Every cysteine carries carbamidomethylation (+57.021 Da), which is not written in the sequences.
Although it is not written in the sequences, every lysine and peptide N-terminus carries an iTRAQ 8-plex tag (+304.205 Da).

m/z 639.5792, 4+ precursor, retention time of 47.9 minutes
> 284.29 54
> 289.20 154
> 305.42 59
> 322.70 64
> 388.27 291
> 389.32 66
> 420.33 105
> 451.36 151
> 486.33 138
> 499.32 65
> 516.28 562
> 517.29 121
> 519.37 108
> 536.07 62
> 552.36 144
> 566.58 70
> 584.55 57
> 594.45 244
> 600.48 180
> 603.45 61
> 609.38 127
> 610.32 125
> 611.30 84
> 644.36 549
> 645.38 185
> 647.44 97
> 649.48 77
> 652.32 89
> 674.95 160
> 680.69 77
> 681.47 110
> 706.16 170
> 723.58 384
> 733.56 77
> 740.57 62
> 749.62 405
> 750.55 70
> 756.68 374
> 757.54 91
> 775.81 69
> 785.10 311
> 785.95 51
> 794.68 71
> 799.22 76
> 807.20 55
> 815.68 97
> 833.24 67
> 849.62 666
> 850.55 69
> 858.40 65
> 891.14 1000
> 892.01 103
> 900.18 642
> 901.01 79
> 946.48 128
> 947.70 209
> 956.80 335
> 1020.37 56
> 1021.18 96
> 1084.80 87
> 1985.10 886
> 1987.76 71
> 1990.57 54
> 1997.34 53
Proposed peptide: DVQDESYRLSAETLQQVNR [very strong]
PTMs: only the fixed ones; Precursor mass error: -2.1 ppm
Fragment assignments:
* 891.14 = b13-H2O++
* 849.62 = b12++
* 900.18 = b13++
* 516.28 = y4
* 644.36 = y5
* 749.62 = b10++
* 956.80 = b14++
* 785.10 = b11++
* 388.27 = y3
* 947.70 = b14-H2O++
* 645.38 = y5 isotope
* 706.16 = b9++
* 289.20 = y2
* 517.29 = y4 isotope
* 519.37 = b2
* 420.33 = b1
* 647.44 = b3
* 1084.80 = b16++
* 649.48 = b8++
* 775.81 = b11-H2O++
* 833.24 = y14++
* 389.32 = y3 isotope
* 499.32 = y4-NH3
* 858.40 = y7
* 322.70 = y5++

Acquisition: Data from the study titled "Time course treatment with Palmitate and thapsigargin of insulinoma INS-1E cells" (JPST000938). Species sampled: Rattus rattus. Enzymatic digestion was performed using trypsin. MS2 spectra: CID, acquired on LTQ Orbitrap Velos. Fragment m/z values are accurate only to about 0.5.